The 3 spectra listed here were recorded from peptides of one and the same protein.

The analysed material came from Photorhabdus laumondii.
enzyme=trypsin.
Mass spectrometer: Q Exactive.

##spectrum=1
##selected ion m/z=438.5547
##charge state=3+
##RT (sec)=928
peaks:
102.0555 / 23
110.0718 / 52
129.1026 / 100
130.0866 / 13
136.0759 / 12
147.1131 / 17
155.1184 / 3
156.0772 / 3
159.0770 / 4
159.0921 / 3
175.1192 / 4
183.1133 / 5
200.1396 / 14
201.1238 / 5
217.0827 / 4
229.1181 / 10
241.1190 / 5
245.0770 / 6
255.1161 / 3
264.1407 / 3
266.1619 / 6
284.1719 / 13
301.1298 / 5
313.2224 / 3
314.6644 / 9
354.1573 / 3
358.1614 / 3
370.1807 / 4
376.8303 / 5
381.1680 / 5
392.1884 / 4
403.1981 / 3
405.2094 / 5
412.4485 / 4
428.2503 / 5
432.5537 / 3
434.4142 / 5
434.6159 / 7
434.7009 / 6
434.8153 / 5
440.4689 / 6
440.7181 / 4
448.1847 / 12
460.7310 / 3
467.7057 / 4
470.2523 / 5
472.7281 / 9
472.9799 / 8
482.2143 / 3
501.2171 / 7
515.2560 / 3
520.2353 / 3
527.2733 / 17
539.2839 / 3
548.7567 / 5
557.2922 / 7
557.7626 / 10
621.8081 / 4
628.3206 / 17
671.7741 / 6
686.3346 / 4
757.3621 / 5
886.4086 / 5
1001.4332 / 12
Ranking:
1. AKIDEETGWHK, near certain, 99%
Peaks accounted for:
- immonium E, 102.0555
- immonium H, 110.0718
- y1-H2O, 129.1026
- y1-NH3, 130.0866
- y1, 147.1131
- internal TG, 159.0770
- immonium W, 159.0921
- b2-NH3, 183.1133
- b2, 200.1396
- internal ID-CO, 201.1238
- internal DE-CO, 217.0827
- internal ID, 229.1181
- internal DE, 245.0770
- y4 2+, 264.1407
- y2-H2O, 266.1619
- y2, 284.1719
- b3, 313.2224
- y5 2+, 314.6644
- internal IDE, 358.1614
- y6-H2O 2+, 370.1807
- internal GWH, 381.1680
- b4, 428.2503
- precursor-H2O 3+, 432.5537
- y7-H2O 2+, 434.7009
- y3, 470.2523
- internal TGWH, 482.2143
- y8 2+, 501.2171
- y4, 527.2733
- b5-H2O, 539.2839
- y9-H2O 2+, 548.7567
- b5, 557.2922
- y9 2+, 557.7626
- y10 2+, 621.8081
- y5, 628.3206
- b6, 686.3346
- y6, 757.3621
- y7, 886.4086
- y8, 1001.4332

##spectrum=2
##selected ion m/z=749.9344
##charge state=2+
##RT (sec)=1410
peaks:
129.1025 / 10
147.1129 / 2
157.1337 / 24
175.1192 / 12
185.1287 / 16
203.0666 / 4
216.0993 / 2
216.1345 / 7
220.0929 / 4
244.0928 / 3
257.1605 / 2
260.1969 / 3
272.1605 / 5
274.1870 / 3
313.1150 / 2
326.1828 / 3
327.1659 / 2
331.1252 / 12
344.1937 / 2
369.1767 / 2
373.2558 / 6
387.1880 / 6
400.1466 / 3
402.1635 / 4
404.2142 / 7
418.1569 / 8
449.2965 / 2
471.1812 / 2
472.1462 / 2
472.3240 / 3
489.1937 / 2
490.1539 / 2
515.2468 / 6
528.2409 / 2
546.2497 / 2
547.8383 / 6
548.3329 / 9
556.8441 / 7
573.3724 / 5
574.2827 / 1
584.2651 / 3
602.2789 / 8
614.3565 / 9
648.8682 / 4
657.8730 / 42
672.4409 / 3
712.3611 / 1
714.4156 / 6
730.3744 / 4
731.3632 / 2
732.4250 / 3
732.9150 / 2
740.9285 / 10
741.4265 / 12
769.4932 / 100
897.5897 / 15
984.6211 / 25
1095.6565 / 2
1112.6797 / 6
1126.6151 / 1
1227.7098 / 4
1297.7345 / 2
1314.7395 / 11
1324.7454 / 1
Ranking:
1. AISDQSKPVTVVVR, near certain, 99%
Peaks accounted for:
- a2, 157.1337
- y1, 175.1192
- b2, 185.1287
- internal SD, 203.0666
- internal QS, 216.0993
- internal SK, 216.1345
- internal DQ, 244.0928
- y2-NH3, 257.1605
- b3, 272.1605
- y2, 274.1870
- internal SDQ-H2O, 313.1150
- internal QSK-H2O, 326.1828
- internal SDQ, 331.1252
- internal QSK, 344.1937
- b4-H2O, 369.1767
- y3, 373.2558
- b4, 387.1880
- internal SDQS, 418.1569
- y8 2+, 449.2965
- y4, 472.3240
- b5, 515.2468
- y10-H2O 2+, 547.8383
- y10-NH3 2+, 548.3329
- y10 2+, 556.8441
- y5, 573.3724
- a6, 574.2827
- b6-H2O, 584.2651
- b6, 602.2789
- y11 2+, 614.3565
- y12-H2O 2+, 648.8682
- y12 2+, 657.8730
- y6, 672.4409
- b7-H2O, 712.3611
- y13 2+, 714.4156
- b7, 730.3744
- precursor-H2O 2+, 740.9285
- precursor-NH3 2+, 741.4265
- y7, 769.4932
- y8, 897.5897
- y9, 984.6211
- y10-NH3, 1095.6565
- y10, 1112.6797
- b11, 1126.6151
- y11, 1227.7098
- y12, 1314.7395
- b13, 1324.7454

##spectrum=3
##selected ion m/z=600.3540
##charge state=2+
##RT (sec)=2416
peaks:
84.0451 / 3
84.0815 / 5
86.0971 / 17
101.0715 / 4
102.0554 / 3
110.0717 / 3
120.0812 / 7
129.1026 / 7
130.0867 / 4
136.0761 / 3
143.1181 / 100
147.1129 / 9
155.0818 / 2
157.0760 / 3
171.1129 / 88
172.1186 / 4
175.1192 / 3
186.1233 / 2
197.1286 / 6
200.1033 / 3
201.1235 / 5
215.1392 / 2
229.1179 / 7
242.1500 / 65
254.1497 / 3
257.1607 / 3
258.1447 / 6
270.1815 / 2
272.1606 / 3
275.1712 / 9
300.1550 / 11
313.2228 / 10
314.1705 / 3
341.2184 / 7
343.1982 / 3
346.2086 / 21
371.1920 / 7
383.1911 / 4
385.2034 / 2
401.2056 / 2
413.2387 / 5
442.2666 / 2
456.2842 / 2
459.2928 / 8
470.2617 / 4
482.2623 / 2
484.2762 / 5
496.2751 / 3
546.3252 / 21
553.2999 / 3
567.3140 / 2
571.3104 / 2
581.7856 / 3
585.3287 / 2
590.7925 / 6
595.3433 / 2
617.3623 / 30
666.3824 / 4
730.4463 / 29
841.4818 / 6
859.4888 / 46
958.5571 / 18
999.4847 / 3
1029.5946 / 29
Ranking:
1. AVAVELASIAQK, near certain, 99%
Peaks accounted for:
- immonium E-H2O, 84.0451
- immonium K-NH3, 84.0815
- immonium L/I, 86.0971
- immonium Q, 101.0715
- immonium E, 102.0554
- y1-H2O, 129.1026
- y1-NH3, 130.0867
- a2, 143.1181
- y1, 147.1129
- b2, 171.1129
- b2 isotope, 172.1186
- internal AQ, 200.1033
- internal SI, 201.1235
- internal VE, 229.1179
- b3, 242.1500
- internal LAS-H2O, 254.1497
- y2-H2O, 257.1607
- y2-NH3, 258.1447
- internal VAV, 270.1815
- internal LAS, 272.1606
- y2, 275.1712
- internal AVE, 300.1550
- a4, 313.2228
- internal ELA, 314.1705
- b4, 341.2184
- internal ASIA, 343.1982
- y3, 346.2086
- internal ELAS, 401.2056
- internal AVEL, 413.2387
- y4-NH3, 442.2666
- y4, 459.2928
- b5, 470.2617
- y5, 546.3252
- y6, 617.3623
- y7, 730.4463
- y8-H2O, 841.4818
- y8, 859.4888
- y9, 958.5571
- y10, 1029.5946

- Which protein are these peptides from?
  Phage tail protein (GPY51_16900, A0A6L9JRR2).

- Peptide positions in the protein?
  AISDQSKPVTVVVR (73-86), AVAVELASIAQK (139-150), AKIDEETGWHK (211-221).

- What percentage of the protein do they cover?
  Residues covered: 37; residues in the protein: 390; coverage: 9%.